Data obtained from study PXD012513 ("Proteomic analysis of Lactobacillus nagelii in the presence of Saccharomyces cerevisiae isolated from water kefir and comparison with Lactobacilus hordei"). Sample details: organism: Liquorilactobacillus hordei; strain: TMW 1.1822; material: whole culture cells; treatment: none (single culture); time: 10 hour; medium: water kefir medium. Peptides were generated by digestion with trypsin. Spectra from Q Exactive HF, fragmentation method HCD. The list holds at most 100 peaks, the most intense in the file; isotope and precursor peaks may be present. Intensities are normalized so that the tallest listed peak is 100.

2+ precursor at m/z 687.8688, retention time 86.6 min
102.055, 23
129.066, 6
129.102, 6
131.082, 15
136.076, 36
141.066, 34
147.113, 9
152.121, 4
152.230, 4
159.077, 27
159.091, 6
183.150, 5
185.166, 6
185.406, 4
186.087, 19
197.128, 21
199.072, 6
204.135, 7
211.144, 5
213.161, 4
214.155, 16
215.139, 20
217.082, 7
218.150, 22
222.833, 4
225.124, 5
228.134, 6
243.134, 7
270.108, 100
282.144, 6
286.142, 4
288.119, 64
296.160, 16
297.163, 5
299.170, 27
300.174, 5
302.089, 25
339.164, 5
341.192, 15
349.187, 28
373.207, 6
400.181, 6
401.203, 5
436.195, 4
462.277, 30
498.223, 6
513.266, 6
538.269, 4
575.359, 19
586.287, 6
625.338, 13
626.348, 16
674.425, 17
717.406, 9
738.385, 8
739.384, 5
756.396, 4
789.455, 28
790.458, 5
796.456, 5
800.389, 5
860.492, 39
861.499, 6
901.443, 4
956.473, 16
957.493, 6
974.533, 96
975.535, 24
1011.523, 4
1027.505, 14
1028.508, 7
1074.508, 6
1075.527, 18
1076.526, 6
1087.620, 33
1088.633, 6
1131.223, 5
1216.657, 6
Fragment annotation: y1 147.113 | y2 218.150 | y3 349.187 | y4 462.277 | y5 575.359 | y6 674.425 | y7 789.455 | y8 860.492 | y9 974.533 | y10 1087.620 | y11 1216.657 | b2 159.077 | b3 288.119 | b4 401.203 | b6 586.287 | b8 800.389 | y1-H2O 129.102 | b2-H2O 141.066 | b3-H2O 270.108 | b5-NH3 498.223 | a2 131.082 | a4 373.207 | internal VI-CO 185.166 | internal NA 186.087 | internal SE-H2O 199.072 | internal VI 213.161 | internal EI-CO 215.139 | internal SE 217.082 | internal EI-H2O 225.124 | internal IN 228.134 | internal EI 243.134 | internal ADV 286.142 | internal INA 299.170 | internal NADV 400.181 | Imm-E 102.055 | internal INA 13C 300.174 | y7 13C 790.458 | y8 13C 861.499 | y9 13C 975.535 | y10 13C 1088.633
Best candidate: ASEINADVILMAK [99%]
PTMs: none
Monoisotopic mass: 1373.7225 Da
Mass error: +0.4 ppm
Cleavages seen: 11 of 12
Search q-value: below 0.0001
Precursor neutral mass: 1373.723 Da